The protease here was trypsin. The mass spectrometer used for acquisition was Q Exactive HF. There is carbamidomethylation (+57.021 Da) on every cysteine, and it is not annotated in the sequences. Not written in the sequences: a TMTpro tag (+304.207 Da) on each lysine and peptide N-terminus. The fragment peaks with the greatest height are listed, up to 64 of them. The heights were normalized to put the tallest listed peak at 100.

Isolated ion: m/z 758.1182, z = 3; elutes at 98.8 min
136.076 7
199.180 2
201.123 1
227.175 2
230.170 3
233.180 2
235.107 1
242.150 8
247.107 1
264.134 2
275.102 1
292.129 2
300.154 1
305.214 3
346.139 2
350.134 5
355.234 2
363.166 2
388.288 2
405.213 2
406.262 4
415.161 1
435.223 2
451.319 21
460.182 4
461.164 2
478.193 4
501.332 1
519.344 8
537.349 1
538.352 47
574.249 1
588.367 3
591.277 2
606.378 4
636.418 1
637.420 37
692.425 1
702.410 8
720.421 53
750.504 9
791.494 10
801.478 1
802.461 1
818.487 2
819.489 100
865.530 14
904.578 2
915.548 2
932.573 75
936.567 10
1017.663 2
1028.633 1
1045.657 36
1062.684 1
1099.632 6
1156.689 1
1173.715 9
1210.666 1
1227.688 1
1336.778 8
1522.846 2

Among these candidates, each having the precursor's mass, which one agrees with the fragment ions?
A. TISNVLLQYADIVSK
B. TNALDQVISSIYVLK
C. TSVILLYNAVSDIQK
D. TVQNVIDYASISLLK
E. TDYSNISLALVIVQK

(A)
In terms of matched b and y ions, the counts are 18 for A, 2 for B, 2 for C, 2 for D and 2 for E.

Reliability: almost certain
Fragment assignments:
819.489  b5
932.573  b6
720.421  b4
538.352  y2
637.420  y3
1045.657  b7
451.319  y1
865.530  y5
936.567  y6
791.494  a5
750.504  y4
1173.715  b8
702.410  b4-H2O
242.150  int LQ
1336.778  b9
519.344  b2
136.076  imm(Y)
1099.632  y7
350.134  int YAD
606.378  b3
478.193  int QYAD
406.262  b1
588.367  b3-H2O
305.214  tag ion
292.129  int QY
227.175  int LL
355.234  int LLQ
199.180  int LL-CO
1522.846  b11
264.134  int QY-CO
1017.663  a7
915.548  b6-NH3
363.166  int QYA
904.578  a6
405.213  int LQY
692.425  a4
1227.688  y8
201.123  int IS
235.107  int YA
1156.689  b8-NH3
802.461  b5-NH3
1210.666  y8-NH3
300.154  int ADI
501.332  b2-H2O
1028.633  b7-NH3
801.478  b5-H2O